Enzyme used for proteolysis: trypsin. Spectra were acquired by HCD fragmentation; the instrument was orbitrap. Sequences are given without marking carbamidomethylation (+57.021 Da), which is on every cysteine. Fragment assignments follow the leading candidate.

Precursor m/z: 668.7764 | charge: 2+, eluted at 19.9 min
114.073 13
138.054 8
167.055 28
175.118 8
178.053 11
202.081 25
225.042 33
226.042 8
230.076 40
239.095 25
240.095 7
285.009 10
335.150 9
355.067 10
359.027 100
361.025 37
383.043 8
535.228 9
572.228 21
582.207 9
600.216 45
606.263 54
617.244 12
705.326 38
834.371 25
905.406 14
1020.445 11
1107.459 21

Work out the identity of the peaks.
y1 at 175.118 | y2 at 335.150 | y4 at 535.228 | y5 at 606.263 | y6 at 705.326 | y7 at 834.371 | y8 at 905.406 | y9 at 1020.445 | y10 at 1107.459 | b2 at 230.076 | a2 at 202.081

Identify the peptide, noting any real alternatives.
NDSDAEVAAECR
Assignment confidence: firm

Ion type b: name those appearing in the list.
b2.

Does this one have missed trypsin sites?
None present.

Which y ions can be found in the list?
y1, y2, y4, y5, y6, y7, y8, y9 and y10.